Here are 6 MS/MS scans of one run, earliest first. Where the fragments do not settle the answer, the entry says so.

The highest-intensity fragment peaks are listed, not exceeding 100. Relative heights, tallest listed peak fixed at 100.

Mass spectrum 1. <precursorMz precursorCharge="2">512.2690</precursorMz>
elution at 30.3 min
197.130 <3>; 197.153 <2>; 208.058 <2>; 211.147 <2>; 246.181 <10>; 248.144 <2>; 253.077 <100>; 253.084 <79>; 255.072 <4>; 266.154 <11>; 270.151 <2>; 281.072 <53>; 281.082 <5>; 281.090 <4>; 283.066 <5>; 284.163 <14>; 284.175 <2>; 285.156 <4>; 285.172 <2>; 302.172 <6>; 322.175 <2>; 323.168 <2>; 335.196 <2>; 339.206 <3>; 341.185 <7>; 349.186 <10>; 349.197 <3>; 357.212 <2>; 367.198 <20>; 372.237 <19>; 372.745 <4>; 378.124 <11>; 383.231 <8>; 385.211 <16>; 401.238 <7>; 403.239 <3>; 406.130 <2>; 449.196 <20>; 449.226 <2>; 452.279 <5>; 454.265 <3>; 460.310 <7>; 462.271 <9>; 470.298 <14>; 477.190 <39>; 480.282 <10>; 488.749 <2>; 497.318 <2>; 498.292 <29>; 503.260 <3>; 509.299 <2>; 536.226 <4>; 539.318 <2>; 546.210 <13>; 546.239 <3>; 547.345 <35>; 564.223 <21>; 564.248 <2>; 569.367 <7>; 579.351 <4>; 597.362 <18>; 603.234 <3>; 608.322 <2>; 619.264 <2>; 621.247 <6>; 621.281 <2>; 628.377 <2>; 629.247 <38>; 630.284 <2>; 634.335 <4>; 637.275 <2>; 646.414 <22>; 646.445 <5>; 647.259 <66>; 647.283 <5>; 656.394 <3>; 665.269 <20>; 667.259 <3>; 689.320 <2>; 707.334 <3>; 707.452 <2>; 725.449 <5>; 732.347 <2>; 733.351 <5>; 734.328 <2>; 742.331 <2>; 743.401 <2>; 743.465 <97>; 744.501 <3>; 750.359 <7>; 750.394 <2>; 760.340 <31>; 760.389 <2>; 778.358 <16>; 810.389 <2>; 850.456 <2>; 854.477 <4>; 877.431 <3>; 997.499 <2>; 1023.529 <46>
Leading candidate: C[Pyro-carbamidomethyl]HPVSTLVK
Assignment confidence: 75%
Fragment ions: 246.181 -> y(2), 460.310 -> y(4), 547.345 -> y(5), 646.414 -> y(6), 743.465 -> y(7), 372.237 -> y(7)(2+), 281.072 -> b(2), 378.124 -> b(3), 477.190 -> b(4), 564.223 -> b(5), 665.269 -> b(6), 778.358 -> b(7), 877.431 -> b(8), 725.449 -> y(7)-18, 546.210 -> b(5)-18, 647.259 -> b(6)-18, 760.340 -> b(7)-18, 253.077 -> a(2), 449.196 -> a(4), 536.226 -> a(5), 637.275 -> a(6), 750.359 -> a(7), 503.260 -> precursor-18(2+), 1023.529 -> precursor, 197.130 -> internal PV, 302.172 -> internal STL, 385.211 -> internal PVST, 401.238 -> internal VSTL, 498.292 -> internal PVSTL, 597.362 -> internal PVSTLV

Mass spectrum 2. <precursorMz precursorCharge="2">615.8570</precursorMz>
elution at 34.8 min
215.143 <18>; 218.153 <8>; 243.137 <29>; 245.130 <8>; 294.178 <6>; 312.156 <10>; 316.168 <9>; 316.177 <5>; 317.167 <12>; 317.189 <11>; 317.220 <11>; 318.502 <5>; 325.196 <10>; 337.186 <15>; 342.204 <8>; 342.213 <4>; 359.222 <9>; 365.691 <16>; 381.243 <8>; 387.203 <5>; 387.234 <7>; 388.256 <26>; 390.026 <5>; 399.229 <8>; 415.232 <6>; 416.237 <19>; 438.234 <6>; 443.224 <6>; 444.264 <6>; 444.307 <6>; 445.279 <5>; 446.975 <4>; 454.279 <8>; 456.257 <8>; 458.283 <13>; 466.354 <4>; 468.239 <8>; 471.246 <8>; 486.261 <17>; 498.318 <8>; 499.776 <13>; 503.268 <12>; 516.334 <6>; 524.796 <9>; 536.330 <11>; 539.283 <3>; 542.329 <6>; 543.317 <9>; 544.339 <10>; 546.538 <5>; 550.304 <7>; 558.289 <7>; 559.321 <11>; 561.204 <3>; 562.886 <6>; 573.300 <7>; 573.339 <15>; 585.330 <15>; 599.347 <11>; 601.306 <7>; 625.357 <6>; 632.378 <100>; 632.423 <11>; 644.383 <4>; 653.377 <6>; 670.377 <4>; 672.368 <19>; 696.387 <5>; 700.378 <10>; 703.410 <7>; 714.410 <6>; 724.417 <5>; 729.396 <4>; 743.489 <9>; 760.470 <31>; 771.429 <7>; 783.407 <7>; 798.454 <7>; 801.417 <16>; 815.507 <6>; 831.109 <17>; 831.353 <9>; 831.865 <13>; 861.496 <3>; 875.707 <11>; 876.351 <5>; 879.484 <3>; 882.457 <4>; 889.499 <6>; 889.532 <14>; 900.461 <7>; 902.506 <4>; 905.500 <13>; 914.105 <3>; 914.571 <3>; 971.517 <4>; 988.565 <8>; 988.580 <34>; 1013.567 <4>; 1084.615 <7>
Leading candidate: unidentified

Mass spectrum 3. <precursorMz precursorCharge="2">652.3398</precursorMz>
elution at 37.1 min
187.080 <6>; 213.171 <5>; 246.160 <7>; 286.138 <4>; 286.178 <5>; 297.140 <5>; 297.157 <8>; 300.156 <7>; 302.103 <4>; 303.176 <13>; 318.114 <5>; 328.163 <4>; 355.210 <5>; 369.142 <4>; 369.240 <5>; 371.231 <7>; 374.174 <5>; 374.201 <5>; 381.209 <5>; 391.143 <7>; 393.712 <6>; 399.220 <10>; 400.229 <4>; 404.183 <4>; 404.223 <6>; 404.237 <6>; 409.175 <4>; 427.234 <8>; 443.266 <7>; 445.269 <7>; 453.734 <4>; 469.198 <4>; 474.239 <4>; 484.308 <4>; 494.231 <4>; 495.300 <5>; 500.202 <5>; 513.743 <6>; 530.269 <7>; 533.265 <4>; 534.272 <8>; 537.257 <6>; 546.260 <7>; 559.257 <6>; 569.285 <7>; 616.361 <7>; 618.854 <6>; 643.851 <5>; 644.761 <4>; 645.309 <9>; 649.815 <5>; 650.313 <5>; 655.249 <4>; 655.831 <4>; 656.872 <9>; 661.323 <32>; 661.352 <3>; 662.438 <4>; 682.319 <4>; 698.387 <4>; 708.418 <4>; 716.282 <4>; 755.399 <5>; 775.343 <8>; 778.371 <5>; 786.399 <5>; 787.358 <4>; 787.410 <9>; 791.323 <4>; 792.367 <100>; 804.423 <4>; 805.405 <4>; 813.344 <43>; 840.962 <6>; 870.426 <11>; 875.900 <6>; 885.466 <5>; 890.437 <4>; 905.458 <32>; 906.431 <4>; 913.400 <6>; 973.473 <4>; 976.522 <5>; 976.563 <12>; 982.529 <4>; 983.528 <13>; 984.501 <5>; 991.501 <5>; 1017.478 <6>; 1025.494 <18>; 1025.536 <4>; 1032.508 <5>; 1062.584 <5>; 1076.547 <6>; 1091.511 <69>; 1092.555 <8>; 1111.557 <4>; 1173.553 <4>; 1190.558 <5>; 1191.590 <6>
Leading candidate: not identified

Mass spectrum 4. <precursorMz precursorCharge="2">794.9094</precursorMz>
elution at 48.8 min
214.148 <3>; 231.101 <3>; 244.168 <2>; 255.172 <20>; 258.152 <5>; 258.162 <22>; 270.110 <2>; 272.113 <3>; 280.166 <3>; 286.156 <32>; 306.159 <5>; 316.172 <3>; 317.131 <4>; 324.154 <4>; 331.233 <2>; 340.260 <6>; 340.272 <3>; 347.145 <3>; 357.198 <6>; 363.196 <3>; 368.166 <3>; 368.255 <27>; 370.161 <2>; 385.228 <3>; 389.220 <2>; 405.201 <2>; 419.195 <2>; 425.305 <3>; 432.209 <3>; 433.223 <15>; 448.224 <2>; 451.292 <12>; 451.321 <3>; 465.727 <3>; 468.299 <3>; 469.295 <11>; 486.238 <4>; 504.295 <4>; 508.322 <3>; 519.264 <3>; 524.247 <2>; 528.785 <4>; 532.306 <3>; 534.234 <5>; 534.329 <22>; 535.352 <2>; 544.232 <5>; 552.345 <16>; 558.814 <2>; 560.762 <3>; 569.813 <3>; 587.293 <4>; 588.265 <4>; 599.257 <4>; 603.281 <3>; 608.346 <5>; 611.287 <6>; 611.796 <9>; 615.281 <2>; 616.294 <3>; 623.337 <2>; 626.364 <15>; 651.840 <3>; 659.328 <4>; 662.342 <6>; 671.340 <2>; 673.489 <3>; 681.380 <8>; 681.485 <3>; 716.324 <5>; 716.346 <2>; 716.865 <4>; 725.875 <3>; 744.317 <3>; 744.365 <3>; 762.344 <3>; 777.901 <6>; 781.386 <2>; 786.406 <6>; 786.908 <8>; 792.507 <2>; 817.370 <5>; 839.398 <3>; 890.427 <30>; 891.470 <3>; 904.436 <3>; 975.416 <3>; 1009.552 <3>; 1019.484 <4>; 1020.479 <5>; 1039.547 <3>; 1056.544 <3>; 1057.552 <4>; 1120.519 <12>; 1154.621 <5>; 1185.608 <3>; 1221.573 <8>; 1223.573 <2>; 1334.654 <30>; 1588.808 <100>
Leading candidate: [Formyl]-IILTTEPMKEEEK
Assignment confidence: 80%
Fragment ions: 405.201 -> y(3), 534.234 -> y(4), 662.342 -> y(5), 890.427 -> y(7), 1019.484 -> y(8), 1120.519 -> y(9), 560.762 -> y(9)(2+), 1221.573 -> y(10), 611.287 -> y(10)(2+), 1334.654 -> y(11), 255.172 -> b(2), 368.255 -> b(3), 469.295 -> b(4), 659.328 -> y(11)-17(2+), 451.292 -> b(4)-18, 552.345 -> b(5)-18, 681.380 -> b(6)-18, 340.260 -> a(3), 786.406 -> precursor-17(2+), 1588.808 -> precursor, 357.198 -> internal PMK, 486.238 -> internal EPMK, 615.281 -> internal PMKEE, 786.908 -> precursor-17(2+)+i, 1020.479 -> y(8)+i

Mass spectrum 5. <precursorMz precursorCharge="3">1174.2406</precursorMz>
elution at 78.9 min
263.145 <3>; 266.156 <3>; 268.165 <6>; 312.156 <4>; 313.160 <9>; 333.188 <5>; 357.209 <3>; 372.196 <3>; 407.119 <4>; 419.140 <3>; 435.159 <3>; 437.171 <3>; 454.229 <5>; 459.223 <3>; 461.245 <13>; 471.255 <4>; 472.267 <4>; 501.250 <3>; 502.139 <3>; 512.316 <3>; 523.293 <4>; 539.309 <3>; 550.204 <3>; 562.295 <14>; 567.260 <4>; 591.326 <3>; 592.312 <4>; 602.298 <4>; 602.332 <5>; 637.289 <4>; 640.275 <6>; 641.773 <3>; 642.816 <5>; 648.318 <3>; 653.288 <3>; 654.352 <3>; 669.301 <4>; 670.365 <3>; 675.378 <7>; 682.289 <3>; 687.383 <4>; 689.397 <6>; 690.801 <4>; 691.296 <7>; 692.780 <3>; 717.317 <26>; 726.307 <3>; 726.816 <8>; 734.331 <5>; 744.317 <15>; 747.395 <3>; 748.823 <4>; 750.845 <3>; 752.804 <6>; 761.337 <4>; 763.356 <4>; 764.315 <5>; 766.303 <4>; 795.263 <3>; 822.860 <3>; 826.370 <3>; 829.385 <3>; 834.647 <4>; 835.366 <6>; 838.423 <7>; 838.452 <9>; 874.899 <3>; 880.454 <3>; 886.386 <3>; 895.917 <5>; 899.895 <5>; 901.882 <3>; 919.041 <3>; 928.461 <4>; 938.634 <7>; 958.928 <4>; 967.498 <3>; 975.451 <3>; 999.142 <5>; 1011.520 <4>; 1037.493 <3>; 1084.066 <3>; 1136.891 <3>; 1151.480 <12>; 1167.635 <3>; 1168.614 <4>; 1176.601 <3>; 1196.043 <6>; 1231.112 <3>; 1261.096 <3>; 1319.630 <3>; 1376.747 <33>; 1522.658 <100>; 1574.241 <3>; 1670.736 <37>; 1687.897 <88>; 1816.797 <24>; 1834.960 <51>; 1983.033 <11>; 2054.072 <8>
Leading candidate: no confident match

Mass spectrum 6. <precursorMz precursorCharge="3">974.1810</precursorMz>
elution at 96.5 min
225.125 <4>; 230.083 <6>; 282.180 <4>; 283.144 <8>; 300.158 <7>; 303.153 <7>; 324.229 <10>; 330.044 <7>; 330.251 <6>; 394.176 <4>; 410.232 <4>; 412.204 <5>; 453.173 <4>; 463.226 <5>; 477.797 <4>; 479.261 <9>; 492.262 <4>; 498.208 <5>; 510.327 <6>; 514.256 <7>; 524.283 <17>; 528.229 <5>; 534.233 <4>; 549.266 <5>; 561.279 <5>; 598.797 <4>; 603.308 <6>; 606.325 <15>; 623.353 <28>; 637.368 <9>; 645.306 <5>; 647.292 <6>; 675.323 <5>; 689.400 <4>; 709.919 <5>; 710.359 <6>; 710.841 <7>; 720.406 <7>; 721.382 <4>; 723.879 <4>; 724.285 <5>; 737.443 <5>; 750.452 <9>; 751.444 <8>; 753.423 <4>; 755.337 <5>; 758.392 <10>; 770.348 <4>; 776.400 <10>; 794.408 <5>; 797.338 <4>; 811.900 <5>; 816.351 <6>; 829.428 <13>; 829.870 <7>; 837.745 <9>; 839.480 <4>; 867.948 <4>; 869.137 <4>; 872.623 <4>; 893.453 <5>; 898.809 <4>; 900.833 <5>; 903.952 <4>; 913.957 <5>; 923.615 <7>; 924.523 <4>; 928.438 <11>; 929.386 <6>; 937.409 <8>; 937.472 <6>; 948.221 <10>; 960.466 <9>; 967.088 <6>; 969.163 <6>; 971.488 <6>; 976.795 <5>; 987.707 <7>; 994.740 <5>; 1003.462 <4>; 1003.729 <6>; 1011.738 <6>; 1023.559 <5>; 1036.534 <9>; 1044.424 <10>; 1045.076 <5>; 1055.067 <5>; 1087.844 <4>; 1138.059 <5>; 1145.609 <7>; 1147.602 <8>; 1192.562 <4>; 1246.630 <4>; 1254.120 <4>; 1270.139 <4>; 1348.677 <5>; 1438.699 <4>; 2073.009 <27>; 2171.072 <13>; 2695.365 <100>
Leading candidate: ILPANQIVPTAEETWLALMAIMEHTK
Assignment confidence: 90%
Molecular formula: C132H214N32O38S2
Matched intensity: 12%
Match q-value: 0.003
Termini: one end was not made by the enzyme
Residues the ladder does not order: I1-P3, A4-Q6, V8-T10, A11-L18, E23-K26
Fragment ions: 514.256 -> y(4), 645.306 -> y(5), 758.392 -> y(6), 829.428 -> y(7), 960.466 -> y(8), 937.472 -> y(16)(2+), 2171.072 -> y(19), 324.229 -> b(3), 637.368 -> b(6), 750.452 -> b(7)

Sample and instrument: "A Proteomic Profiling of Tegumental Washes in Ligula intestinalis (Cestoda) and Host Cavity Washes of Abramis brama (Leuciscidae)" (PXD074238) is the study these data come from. The study characterises the host–parasite interface between Ligula intestinalis plerocercoids and their fish host, the common bream. Proteomes of tegumental washes from the parasite surface and of body cavity washes from infected and uninfected bream were compared, with each sample run in duplicate. Sample conditions: extract: PBS wash with protease inhibitors. The proteins had been digested by trypsin. Acquisition instrument: timsTOF Pro.